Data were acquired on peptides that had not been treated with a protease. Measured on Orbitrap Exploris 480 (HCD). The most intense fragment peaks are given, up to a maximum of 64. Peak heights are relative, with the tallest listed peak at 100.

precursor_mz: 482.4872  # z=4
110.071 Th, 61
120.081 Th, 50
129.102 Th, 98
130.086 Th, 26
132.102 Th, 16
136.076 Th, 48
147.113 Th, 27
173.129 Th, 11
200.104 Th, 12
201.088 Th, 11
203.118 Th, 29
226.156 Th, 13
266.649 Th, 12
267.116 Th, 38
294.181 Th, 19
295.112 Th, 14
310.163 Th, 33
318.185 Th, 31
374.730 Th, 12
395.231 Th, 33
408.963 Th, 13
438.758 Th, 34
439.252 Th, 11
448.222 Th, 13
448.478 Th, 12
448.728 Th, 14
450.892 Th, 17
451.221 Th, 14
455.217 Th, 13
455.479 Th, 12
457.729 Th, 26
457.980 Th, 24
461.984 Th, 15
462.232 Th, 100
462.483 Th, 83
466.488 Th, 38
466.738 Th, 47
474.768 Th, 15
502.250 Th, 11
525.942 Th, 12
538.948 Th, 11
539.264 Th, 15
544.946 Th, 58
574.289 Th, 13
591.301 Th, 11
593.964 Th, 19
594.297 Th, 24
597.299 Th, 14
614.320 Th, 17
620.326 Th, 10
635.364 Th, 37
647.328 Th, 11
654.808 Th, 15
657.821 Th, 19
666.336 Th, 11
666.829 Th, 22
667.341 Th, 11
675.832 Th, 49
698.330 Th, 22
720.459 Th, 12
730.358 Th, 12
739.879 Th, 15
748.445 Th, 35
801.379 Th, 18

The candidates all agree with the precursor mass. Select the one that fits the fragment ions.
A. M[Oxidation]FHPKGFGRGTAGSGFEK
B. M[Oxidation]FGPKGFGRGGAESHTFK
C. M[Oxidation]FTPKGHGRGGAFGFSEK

B, sequence M[Oxidation]FGPKGFGRGGAESHTFK.

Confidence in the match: confident
Annotated peaks: Imm-H 110.071, Imm-F 120.081, y1-H2O 129.102, y1-NH3 130.086, y1 147.113, y4^2+ 266.649, a2 267.116, y2 294.181, b2 295.112, y5^2+ 310.163, y3 395.231, y16^4+ 408.963, y13^3+ 450.892, precursor-CH4SO^4+ 466.488, precursor-CH4SO^4+ iso1 466.738, y15^3+ 525.942, y16^3+ 544.946, y17^3+ 593.964, y17^3+ iso1 594.297, y12^2+ 647.328, b13^2+ 654.808, y13-H2O^2+ 666.829, y13^2+ 675.832, b14^2+ 698.330, y6-H2O 730.358, y14^2+ 739.879, y7-H2O 801.379